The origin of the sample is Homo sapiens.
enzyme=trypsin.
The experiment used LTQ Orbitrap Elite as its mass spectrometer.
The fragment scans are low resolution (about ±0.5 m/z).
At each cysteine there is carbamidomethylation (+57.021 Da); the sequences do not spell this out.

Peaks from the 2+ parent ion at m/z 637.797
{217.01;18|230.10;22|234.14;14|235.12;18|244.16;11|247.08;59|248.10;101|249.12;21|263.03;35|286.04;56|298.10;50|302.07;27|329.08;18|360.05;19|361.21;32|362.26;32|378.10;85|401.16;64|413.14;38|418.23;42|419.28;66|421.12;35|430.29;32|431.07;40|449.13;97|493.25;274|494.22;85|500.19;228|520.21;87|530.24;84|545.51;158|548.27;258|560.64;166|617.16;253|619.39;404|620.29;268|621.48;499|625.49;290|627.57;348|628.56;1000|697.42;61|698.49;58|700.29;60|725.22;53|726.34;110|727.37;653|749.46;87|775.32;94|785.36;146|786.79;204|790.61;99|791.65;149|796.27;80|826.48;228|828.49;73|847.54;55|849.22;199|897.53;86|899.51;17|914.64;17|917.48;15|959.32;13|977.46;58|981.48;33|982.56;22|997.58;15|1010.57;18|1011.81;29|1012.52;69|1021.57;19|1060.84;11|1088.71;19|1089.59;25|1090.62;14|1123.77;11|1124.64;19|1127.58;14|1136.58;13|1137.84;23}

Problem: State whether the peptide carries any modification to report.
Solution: Yes. Modification(s): oxidation on M10 and a SILAC label on K11.

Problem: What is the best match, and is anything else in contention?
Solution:
* FDDAVVQSDM(+15.99)K(+4.03) 99%

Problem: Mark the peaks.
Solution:
235.12 a2
263.03 b2
298.10 y2
378.10 b3
413.14 y3
421.12 a4
431.07 b4-18
449.13 b4
500.19 y4
520.21 a5
530.24 b5-18
548.27 b5
628.56 precursor-18^2
727.37 y6
775.32 b7
826.48 y7
897.53 y8
977.46 b9
1012.52 y9